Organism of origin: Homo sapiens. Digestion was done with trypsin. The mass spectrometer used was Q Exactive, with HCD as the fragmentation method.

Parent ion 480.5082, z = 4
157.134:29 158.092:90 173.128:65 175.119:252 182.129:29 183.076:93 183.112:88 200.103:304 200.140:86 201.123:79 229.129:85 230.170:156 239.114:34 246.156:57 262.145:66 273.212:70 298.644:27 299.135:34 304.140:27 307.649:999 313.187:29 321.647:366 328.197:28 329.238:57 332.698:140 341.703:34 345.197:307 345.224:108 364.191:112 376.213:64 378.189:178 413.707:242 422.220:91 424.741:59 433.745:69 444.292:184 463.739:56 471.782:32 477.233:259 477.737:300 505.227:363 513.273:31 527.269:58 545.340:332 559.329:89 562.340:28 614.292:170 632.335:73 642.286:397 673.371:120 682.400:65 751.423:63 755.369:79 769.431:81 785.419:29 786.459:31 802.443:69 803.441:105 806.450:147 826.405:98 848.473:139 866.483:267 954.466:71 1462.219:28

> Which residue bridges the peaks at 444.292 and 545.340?
The gap equals 101.048 and corresponds to threonine (T), which has a residue mass of 101.048.

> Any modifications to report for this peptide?
Yes. Modification entry: a TMT 6/10/11-plex tag on the N-terminus and carbamidomethylation on C2.

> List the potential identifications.
- [TMT6plex]-DC[Carbamidomethyl]HLAQVPSHTVVAR	almost certain, 99%

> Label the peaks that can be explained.
158.092 (y1-NH3), 173.128 (int TV-CO), 175.119 (y1), 183.112 (int TV-H2O), 200.103 (int AQ), 201.123 (int TV), 229.129 (y2-NH3), 230.170 (tag ion), 239.114 (int HT), 246.156 (y2), 313.187 (int LAQ), 321.647 (b3++), 328.197 (y3-NH3), 332.698 (y6-H2O++), 341.703 (y6++), 345.197 (b1), 345.224 (y3), 376.213 (y7-H2O++), 378.189 (b4++), 413.707 (b5++), 424.741 (y8-H2O++), 433.745 (y8++), 444.292 (y4), 477.233 (a2), 477.737 (b6++), 505.227 (b2), 527.269 (b7++), 545.340 (y5), 614.292 (a3), 642.286 (b3), 682.400 (y6), 751.423 (y7-H2O), 755.369 (b4), 769.431 (y7), 826.405 (b5), 848.473 (y8-H2O), 866.483 (y8), 954.466 (b6)

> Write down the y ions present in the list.
y1, y2, y3, y4, y5, y6, y7 and y8.

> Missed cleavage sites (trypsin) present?
None were missed.

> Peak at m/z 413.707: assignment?
m/z 413.707 represents b5++, namely the first 5 residues (DCHLA), charge 2+.

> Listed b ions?
b1, b2, b3, b4, b5, b6 and b7.